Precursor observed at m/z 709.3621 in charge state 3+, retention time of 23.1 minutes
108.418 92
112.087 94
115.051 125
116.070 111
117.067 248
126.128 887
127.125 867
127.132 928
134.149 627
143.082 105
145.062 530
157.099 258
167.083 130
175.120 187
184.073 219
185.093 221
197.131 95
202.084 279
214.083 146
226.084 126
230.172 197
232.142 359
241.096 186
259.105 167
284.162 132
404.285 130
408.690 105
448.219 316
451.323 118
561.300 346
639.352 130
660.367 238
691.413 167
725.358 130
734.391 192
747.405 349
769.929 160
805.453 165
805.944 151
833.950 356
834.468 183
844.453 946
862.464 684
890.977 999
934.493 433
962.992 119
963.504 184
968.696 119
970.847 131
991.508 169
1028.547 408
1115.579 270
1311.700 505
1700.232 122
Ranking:
1. SGGGSGGGAARPVSPSPSVLSEGR (0.99)
Modified residues: none
Elemental formula: C86H144N30O33
Calculated monoisotopic mass: 2125.0512 Da
Error: +6.2 ppm
Share of listed intensity explained: 63%
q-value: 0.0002
Protein match: Calcium-dependent secretion activator 2 (Cadps2, Q8BYR5)
Location: 48-71
Protein's organism: Mus musculus
Assignments: Imm-R-17 = 112.087, internal GG = 115.051, a2 = 117.067, internal AA = 143.082, b2 = 145.062, internal SP-28 = 157.099, internal SP-18 = 167.083, y1 = 175.120, b3-18 = 184.073, internal SP = 185.093, internal PV = 197.131, b3 = 202.084, y2 = 232.142, b4-18 = 241.096, b4 = 259.105, internal PVS = 284.162, y4 = 448.219, y5 = 561.300, y6 = 660.367, y7 = 747.405, y15(2+) = 769.929, y16(2+) = 805.453, y17(2+) = 833.950, y8 = 844.453, y18(2+) = 862.464, y19(2+) = 890.977, y20(2+) = 934.493, y21(2+) = 962.992, y22(2+) = 991.508, y10 = 1028.547, y11 = 1115.579, y13 = 1311.700

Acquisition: Species sampled: Mus musculus. The sample: material: medial prefrontal cortex. Enzyme used for proteolysis: trypsin. Measurements were performed with Orbitrap Fusion Lumos as the instrument.